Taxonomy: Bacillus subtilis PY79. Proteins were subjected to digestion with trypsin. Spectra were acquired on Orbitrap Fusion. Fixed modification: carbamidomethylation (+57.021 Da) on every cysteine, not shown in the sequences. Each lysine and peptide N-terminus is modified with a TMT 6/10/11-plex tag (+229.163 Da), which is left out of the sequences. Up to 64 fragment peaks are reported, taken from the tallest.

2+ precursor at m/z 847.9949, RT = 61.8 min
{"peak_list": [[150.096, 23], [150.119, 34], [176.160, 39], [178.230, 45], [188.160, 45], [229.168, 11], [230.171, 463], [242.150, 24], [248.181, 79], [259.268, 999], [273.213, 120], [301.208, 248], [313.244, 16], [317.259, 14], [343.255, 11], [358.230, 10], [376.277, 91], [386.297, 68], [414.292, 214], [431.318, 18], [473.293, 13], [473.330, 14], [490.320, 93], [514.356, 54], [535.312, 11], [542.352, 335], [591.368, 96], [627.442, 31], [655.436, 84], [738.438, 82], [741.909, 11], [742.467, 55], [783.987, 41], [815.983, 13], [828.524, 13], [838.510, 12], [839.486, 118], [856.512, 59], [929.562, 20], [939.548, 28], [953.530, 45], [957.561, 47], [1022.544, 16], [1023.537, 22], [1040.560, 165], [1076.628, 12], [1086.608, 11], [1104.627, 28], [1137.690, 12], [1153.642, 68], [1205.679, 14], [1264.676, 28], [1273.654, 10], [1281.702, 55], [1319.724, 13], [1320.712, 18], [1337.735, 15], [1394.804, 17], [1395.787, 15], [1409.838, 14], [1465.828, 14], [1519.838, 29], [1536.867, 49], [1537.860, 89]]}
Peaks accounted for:
mz,ion
376.277,y1 +K
490.320,y2 +N
591.368,y3 +T
738.438,y4 +F
839.486,y5 +T
953.530,y6 +N
1040.560,y7 +S
1153.642,y8 +I
1281.702,y9 +Q
301.208,b1 +A
414.292,b2 +I
542.352,b3 +Q
655.436,b4 +I
742.467,b5 +S
856.512,b6 +N
957.561,b7 +T
1104.627,b8 +F
1205.679,b9 +T
1319.724,b10 +N
473.293,y2-NH3
1022.544,y7-H2O
1023.537,y7-NH3
1264.676,y9-NH3
939.548,b7-H2O
1086.608,b8-H2O
273.213,a1
386.297,a2
514.356,a3
627.442,a4
929.562,a7
1076.628,a8
242.150,int IQ
230.171,intact tag
Interpretation: AIQISNTFTNK, high, 99%
PTMs: only the fixed ones
Formula: C70[13C]8H129N17[15N]2O22
Theoretical neutral mass: 1693.9769 Da
Precursor error: -1.0 ppm
Intensity explained: 62%
Cleavages seen: 10 of 10
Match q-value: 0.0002
Protein: 2,3-bisphosphoglycerate-independent phosphoglycerate mutase (gpmI, P39773)
Protein positions: 265-275
Protein's organism: Bacillus subtilis
Order taken from the database: none